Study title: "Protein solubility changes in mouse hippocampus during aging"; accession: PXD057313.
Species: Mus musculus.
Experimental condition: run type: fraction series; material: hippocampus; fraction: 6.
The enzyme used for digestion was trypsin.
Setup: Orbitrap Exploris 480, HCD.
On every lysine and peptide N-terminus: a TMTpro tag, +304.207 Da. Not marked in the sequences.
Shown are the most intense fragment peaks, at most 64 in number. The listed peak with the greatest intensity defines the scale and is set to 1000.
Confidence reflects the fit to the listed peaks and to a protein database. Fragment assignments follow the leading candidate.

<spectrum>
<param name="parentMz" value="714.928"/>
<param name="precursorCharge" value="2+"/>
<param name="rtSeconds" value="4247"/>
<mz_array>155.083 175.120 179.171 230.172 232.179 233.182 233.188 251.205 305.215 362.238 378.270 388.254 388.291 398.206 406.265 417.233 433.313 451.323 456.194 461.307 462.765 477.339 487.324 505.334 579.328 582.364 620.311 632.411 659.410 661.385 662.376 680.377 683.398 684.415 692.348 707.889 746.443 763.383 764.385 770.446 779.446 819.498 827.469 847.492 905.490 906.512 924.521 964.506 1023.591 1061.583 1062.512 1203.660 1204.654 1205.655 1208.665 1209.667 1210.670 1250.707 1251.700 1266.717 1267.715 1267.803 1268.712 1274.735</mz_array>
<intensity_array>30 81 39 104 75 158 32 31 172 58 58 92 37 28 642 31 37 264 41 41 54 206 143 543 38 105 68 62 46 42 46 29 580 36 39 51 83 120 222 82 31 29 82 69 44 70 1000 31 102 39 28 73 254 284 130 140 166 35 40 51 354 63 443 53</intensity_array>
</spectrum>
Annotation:
451.323 → y1
582.364 → y2
770.446 → y4
827.469 → y5
924.521 → y6
462.765 → y6(2+)
1023.591 → y7
406.265 → b1
505.334 → b2
659.410 → b4
746.443 → b5
847.492 → b6
433.313 → y1-H2O
906.512 → y6-H2O
487.324 → b2-H2O
378.270 → a1
477.339 → a2
819.498 → a6
155.083 → internal PG
305.215 → cleaved tag
Likeliest peptide: TVPGSTMK (0.99)
Modified residues: only the fixed ones
Calculated monoisotopic mass: 1427.8303 Da
Matched intensity: 46%
Backbone bonds with an ion: 7 of 7
Source protein: Adhesion G protein-coupled receptor B2 (Adgrb2, Q8CGM1)
Location: 1442-1449
Taxon: Mus musculus